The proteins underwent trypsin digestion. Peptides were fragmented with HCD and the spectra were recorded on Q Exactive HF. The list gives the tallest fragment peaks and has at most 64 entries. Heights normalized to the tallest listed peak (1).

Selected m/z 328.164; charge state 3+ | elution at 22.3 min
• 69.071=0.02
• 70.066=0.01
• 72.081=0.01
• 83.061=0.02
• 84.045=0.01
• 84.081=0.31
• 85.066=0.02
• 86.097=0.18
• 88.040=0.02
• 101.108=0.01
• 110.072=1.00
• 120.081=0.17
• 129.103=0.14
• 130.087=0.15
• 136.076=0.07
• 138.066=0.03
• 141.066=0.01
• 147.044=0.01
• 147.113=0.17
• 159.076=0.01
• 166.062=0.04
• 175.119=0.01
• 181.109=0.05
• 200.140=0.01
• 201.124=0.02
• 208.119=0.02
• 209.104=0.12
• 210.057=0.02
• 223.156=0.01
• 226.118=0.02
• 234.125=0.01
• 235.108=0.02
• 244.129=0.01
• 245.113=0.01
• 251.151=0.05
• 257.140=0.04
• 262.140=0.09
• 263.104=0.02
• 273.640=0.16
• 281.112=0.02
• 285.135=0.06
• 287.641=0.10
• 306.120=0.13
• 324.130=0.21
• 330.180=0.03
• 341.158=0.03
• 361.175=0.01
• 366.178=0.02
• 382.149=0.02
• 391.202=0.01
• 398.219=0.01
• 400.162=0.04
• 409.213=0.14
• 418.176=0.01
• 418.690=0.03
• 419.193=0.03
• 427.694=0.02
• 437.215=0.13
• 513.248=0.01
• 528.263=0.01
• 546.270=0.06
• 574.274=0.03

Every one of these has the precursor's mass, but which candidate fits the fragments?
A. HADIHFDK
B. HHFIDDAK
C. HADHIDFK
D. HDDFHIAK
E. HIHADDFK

Selected: A, HADIHFDK.

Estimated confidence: almost certain
Interpreted peaks: imm K-NH3 at 84.081; imm L/I at 86.097; imm D at 88.040; imm K at 101.108; imm H at 110.072; imm F at 120.081; y1-H2O at 129.103; y1-NH3 at 130.087; y1 at 147.113; a2 at 181.109; b2 at 209.104; IH-CO internal at 223.156; FD-CO internal at 235.108; y2-H2O at 244.129; y2-NH3 at 245.113; IH internal at 251.151; HF-CO internal at 257.140; y2 at 262.140; FD internal at 263.104; y4++ at 273.640; HF internal at 285.135; b5++ at 287.641; b3-H2O at 306.120; b3 at 324.130; y5++ at 330.180; b6++ at 361.175; DIH internal at 366.178; y3-H2O at 391.202; IHF internal at 398.219; HFD internal at 400.162; y3 at 409.213; b7++ at 418.690; b7++ M+1 at 419.193; b4 at 437.215; DIHF internal at 513.248; y4-H2O at 528.263; y4 at 546.270; b5 at 574.274